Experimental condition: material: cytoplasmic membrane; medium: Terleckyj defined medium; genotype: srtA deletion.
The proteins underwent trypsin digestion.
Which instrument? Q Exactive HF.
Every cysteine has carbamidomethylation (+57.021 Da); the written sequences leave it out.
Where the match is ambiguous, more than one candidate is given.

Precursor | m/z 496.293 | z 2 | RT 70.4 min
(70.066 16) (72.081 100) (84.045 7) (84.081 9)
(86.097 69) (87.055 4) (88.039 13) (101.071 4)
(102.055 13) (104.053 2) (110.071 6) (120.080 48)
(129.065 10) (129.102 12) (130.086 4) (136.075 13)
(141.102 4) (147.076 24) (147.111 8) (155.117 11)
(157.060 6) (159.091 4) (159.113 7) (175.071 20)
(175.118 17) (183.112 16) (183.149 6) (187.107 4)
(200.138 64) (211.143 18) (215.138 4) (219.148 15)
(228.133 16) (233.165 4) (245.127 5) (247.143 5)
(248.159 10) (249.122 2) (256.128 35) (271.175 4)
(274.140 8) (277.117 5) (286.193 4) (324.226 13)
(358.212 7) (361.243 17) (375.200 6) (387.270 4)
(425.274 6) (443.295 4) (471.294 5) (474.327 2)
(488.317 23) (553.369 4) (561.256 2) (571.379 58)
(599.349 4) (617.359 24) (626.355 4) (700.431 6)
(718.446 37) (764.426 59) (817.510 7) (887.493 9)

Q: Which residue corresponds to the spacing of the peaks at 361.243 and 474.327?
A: Difference 113.084, in line with leucine or isoleucine (L/I) (residue mass 113.084).

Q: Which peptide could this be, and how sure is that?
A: SSVFPLLTK
Reliability: 0.99

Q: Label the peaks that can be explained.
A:
72.081 → V immonium
86.097 → L/I immonium
571.379 → y5
120.080 → F immonium
718.446 → y6
256.128 → b3-H2O
147.076 → a2
175.071 → b2
211.143 → int. PL
361.243 → y3
70.066 → P immonium
219.148 → int. VF-CO
324.226 → int. PLL
129.102 → y1-H2O
248.159 → y2
84.081 → K-NH3 immonium
274.140 → b3
147.111 → y1
159.113 → int. SV-CO
358.212 → int. FPL
817.510 → y7
183.149 → int. PL-CO
425.274 → int. PLLT
157.060 → b2-H2O
700.431 → y6-H2O
247.143 → int. VF
471.294 → int. FPLL
245.127 → int. FP
286.193 → y5++
553.369 → y5-H2O
130.086 → y1-NH3
187.107 → int. SV
215.138 → int. LT
474.327 → y4
Probable co-eluting peptide: NLFETVIR, 2+, precursor 496.28. Ions: y1 175.118, b2 228.133, b3 375.200, y3 387.270, y4 488.317, y5 617.359, y6 764.426